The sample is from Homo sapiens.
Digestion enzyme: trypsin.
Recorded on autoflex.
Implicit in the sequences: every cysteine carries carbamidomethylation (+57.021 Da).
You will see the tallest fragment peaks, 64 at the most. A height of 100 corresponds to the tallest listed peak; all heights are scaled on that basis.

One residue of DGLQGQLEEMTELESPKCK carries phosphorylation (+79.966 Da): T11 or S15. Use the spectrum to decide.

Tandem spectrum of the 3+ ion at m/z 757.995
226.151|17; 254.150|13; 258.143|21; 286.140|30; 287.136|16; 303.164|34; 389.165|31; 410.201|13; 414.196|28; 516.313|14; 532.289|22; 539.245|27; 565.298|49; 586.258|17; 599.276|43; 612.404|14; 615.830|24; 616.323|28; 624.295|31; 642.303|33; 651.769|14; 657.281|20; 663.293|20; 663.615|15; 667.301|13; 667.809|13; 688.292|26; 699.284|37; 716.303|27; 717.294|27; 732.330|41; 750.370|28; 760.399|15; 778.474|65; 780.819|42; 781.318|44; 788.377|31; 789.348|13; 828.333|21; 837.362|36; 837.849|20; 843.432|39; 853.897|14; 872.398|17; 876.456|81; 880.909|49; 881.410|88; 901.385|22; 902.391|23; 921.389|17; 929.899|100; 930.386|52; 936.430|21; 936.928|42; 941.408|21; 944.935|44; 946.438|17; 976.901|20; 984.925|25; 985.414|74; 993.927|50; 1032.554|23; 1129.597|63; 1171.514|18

The modification is assigned to S15: DGLQGQLEEMTELES[Phospho]PKCK. A modification at S15 accounts for y5 at 699.284, y6 at 828.333 and y7 at 941.408, whereas one at T11 does not.

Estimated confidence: 99%
Peak labels:
258.143  a3
286.140  b3
414.196  b4
532.289  y4
586.258  y9^2+
599.276  b6
651.769  y10^2+
667.301  y11-H3PO4^2+
667.809  y11-H3PO4^2+ iso1
699.284  y5
716.303  y11^2+
780.819  y12^2+
781.318  y12^2+ iso1
788.377  y13-H3PO4^2+
828.333  y6
837.362  y13^2+
843.432  y7-H3PO4
880.909  y15-H3PO4^2+
881.410  y15-H3PO4^2+ iso1
901.385  y14^2+
921.389  y15-NH3^2+
929.899  y15^2+
941.408  y7
944.935  y16-H3PO4^2+
984.925  y16-H2O^2+
985.414  y16-NH3^2+
993.927  y16^2+
1171.514  y9